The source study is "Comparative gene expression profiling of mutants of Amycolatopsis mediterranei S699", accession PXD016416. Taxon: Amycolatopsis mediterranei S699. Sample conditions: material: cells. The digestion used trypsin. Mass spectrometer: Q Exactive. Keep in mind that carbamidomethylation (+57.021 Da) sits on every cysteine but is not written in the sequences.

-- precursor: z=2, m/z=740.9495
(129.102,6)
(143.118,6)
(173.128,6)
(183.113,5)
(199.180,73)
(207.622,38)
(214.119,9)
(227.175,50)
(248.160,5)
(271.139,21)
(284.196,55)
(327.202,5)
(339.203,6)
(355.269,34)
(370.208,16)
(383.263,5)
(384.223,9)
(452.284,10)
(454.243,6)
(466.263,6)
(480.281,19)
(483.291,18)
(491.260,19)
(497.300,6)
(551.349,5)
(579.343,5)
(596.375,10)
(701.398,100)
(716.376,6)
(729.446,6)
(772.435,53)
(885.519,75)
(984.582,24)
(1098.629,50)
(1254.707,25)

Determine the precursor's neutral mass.
1479.884 Da; that is (m/z − 1.00728) times 2.

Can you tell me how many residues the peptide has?
Residue count: 14.

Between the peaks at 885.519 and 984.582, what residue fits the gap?
Between the peaks lies a gap of 99.063, matching valine (V), for which the residue mass is 99.068.

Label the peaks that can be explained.
- 129.102: y1-H2O
- 199.180: a2
- 214.119: int VN
- 227.175: b2
- 248.160: y2
- 271.139: int GVN
- 284.196: b3
- 327.202: int NVL
- 339.203: int APLG
- 355.269: a4
- 370.208: int GVNV
- 383.263: b4
- 384.223: int LGVN
- 454.243: int PLGW
- 480.281: b5-NH3
- 491.260: y4
- 497.300: b5
- 579.343: b6-NH3
- 596.375: b6
- 701.398: y6
- 772.435: y7
- 885.519: y8
- 984.582: y9
- 1098.629: y10
- 1254.707: y12

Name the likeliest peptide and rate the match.
1) ILGVNVLAPLGWTK | 99%

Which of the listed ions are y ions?
y2, y4, y6, y7, y8, y9, y10 and y12.

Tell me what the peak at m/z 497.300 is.
The peak at m/z 497.300 is the ion b5, which here means the first 5 residues (ILGVN), charge 1+.